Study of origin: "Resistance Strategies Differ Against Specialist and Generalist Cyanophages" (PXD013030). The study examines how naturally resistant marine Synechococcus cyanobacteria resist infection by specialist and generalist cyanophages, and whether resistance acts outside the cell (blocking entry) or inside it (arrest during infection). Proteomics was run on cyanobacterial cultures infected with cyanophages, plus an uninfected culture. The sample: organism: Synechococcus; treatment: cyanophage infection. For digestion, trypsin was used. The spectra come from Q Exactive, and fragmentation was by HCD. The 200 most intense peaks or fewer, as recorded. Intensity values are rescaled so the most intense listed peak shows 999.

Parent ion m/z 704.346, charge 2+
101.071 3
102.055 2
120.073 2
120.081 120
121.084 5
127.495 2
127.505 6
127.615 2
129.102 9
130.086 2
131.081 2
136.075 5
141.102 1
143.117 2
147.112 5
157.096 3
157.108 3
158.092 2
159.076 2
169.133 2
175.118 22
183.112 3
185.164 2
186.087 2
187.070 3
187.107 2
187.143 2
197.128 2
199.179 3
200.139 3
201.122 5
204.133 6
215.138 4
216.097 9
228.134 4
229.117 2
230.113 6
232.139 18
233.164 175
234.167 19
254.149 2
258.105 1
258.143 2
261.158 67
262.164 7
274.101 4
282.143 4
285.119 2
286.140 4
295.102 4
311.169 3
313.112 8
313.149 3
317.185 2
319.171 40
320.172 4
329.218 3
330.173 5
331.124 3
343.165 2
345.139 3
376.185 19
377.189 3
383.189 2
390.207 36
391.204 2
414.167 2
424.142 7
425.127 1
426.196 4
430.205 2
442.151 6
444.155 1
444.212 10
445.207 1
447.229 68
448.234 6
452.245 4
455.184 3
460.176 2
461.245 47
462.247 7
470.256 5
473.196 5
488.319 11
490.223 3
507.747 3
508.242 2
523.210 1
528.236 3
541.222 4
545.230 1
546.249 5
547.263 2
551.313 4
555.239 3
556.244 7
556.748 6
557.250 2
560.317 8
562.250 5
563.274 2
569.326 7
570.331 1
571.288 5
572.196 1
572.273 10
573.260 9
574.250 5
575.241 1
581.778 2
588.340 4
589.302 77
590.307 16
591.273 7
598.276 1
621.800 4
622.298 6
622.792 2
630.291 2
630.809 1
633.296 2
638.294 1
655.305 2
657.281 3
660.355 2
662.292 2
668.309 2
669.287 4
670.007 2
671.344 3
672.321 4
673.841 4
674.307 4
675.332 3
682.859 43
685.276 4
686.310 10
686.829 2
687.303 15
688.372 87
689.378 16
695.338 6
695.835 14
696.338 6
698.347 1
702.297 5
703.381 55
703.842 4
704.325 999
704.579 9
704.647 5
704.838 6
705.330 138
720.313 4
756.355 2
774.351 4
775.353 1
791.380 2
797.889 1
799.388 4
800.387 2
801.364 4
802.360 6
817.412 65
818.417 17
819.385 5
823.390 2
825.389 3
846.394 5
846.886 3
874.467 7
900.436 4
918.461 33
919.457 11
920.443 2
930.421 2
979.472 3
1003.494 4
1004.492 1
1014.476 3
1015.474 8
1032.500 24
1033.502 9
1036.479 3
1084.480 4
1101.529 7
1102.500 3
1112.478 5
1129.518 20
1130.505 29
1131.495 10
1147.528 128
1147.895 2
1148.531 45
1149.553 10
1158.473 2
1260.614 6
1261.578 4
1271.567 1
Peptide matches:
1) FLS[Formyl]NTEVQAASGR [0.90]
Mods: formylation on S3; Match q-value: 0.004; Residues whose order the peaks leave open: none
What each peak is: 101.071 immonium Q, 102.055 immonium E, 120.081 immonium F, 121.084 immonium F M+1, 131.081 int(AS-CO), 157.108 y(1)-H2O, 158.092 y(1)-NH3, 159.076 int(AS), 175.118 y(1), 200.139 int(VQ-CO), 201.122 int(LS[Formyl]-CO), 216.097 int(NT), 228.134 int(VQ), 229.117 int(LS[Formyl]), 230.113 int(AAS), 232.139 y(2), 233.164 a(2), 234.167 a(2) M+1, 261.158 b(2), 262.164 b(2) M+1, 313.112 int(S[Formyl]NT-H2O), 319.171 y(3), 320.172 y(3) M+1, 331.124 int(S[Formyl]NT), 345.139 int(NTE), 376.185 b(3), 377.189 b(3) M+1, 390.207 y(4), 461.245 y(5), 462.247 y(5) M+1, 473.196 b(4)-NH3, 490.223 b(4), 507.747 y(10)-H2O(2+), 508.242 y(10)-NH3(2+), 571.288 y(6)-H2O, 572.273 y(6)-NH3, 573.260 b(5)-H2O, 574.250 b(5)-NH3, 589.302 y(6), 590.307 y(6) M+1, 591.273 b(5), 621.800 y(12)-H2O(2+), 622.298 y(12)-NH3(2+), 630.809 y(12)(2+), 671.344 y(7)-NH3, 688.372 y(7), 689.378 y(7) M+1, 695.338 precursor-H2O(2+), 695.835 precursor-NH3(2+), 696.338 precursor-NH3(2+) M+1, 720.313 b(6), 802.360 b(7)-NH3, 817.412 y(8), 818.417 y(8) M+1, 819.385 b(7), 918.461 y(9), 919.457 y(9) M+1, 930.421 b(8)-NH3, 1015.474 y(10)-NH3, 1032.500 y(10), 1033.502 y(10) M+1, 1129.518 y(11)-H2O, 1130.505 y(11)-NH3, 1147.528 y(11), 1148.531 y(11) M+1, 1260.614 y(12)